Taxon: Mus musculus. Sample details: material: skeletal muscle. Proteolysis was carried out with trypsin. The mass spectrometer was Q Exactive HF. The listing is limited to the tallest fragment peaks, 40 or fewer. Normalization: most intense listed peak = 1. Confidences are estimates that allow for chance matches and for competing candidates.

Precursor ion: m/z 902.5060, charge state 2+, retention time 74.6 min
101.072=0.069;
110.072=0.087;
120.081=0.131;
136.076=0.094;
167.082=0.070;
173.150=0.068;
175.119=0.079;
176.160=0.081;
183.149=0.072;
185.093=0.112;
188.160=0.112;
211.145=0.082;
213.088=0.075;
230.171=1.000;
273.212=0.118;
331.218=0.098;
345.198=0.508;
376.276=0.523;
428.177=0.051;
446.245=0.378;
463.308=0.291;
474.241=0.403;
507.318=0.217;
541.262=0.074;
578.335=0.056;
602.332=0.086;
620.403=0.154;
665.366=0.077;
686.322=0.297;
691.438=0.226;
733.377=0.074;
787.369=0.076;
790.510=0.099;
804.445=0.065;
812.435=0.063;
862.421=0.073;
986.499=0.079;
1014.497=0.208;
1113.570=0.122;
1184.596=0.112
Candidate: [TMT6plex]-DEPDTNLVALMK[TMT6plex] 0.99
Elemental formula: C73[13C]8H136N16[15N]2O25S
Calculated monoisotopic mass: 1802.9854 Da
Backbone bonds with an ion: 9 of 11
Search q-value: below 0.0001
Species: Mus musculus
Precursor neutral mass: 1802.997 Da
Residues the ladder does not order: P3-D4, N6-L7
Peaks accounted for: 230.171 [whole tag], 376.276 [y1], 345.198 [b1], 474.241 [b2], 446.245 [a2], 686.322 [b4], 691.438 [y4], 507.318 [y2], 1014.497 [b7], 620.403 [y3], 1113.570 [b8], 1184.596 [b9], 185.093 [internal-PD-28], 790.510 [y5], 986.499 [a7], 787.369 [b5], 213.088 [internal-PD], 541.262 [internal-PDTNL], 428.177 [internal-PDTN]